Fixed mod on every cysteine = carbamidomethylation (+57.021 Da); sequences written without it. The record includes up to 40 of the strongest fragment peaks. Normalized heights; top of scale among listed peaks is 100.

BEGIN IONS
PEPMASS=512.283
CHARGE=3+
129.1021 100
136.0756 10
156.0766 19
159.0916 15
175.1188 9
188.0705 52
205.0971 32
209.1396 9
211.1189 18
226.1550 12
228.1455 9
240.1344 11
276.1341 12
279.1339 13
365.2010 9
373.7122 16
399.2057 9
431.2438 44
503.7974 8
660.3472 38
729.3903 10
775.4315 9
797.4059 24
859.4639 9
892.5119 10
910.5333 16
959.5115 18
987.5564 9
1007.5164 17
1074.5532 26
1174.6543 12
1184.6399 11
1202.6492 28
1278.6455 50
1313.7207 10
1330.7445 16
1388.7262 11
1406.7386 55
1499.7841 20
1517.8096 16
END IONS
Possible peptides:
* KKSEREKTKGSAW (confidence 90%)
Chemical formula: C66H111N21O21 | Calculated mass: 1533.8263 Da | Explained intensity: 38% | Bond coverage: 5 of 12 | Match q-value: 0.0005 | Protein's organism: Caenorhabditis elegans | Observed mass: 1533.827 Da | Residues whose order the peaks leave open: S3-T8, K9-S11
Peak assignments: b2(2+) 129.1021; imm W 159.0916; y1 205.0971; y2 276.1341; b8 987.5564; y11 1278.6455; b12-NH3 1313.7207; b12 1330.7445; y12-H2O 1388.7262; y12 1406.7386

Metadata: The sample was prepared from Caenorhabditis elegans. Experimental condition: strain: syp-4::ha(ie29); gfp::cosa-1(meIs8); genotype: HA-tagged SYP-4, GFP-tagged COSA-1; material: meiotic nuclei from germline; time: young adult (48 hours after L1); medium: peptone-enriched nematode growth medium with E. coli OP50; treatment: bait: anti-HA antibody (SYP-4::HA); extract: anti-HA immunoprecipitation, in-gel digestion. Peptides were generated by digestion with chymotrypsin.